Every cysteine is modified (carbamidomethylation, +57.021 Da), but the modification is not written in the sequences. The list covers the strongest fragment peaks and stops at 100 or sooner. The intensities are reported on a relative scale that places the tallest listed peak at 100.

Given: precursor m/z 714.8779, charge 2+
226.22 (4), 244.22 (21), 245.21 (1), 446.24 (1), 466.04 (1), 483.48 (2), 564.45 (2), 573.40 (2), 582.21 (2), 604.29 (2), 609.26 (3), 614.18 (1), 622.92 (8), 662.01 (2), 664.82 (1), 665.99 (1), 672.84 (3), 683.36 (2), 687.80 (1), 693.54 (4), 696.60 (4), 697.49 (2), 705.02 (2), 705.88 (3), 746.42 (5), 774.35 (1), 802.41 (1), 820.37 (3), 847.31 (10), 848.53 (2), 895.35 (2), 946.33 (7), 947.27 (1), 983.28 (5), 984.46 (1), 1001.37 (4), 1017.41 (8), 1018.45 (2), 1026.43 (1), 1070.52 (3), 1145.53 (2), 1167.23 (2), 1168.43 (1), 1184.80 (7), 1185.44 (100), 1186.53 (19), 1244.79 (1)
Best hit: AIVQAVTHYSDPK, 99%
Monoisotopic mass: 1427.7409 Da
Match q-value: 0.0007
Precursor neutral mass: 1427.741 Da
Fragment matches: 1185.44: b11+; 244.22: y2+; 1186.53: b11+ 13C; 847.31: y7+; 1017.41: y9+; 622.92: y11++; 946.33: y8+; 746.42: y6+; 226.22: y2-H2O+; 820.37: b8+; 1070.52: b10+; 705.88: parent-H2O++; 609.26: y5+; 683.36: b7+; 1145.53: y10+; 1018.45: y9+ 13C; 802.41: b8-H2O+; 947.27: y8+ 13C

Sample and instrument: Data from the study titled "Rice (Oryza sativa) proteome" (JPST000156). In terms of species, the sample is from Oryza sativa. Conditions of this sample: material: undifferentiated cultured cells; extract: tryptic digest; fraction: SCX flow-through. Peptides were generated by digestion with trypsin. Fragmentation was carried out by CID, with LTQ Orbitrap as the instrument. MS2 resolution: low (0.5 m/z tolerance).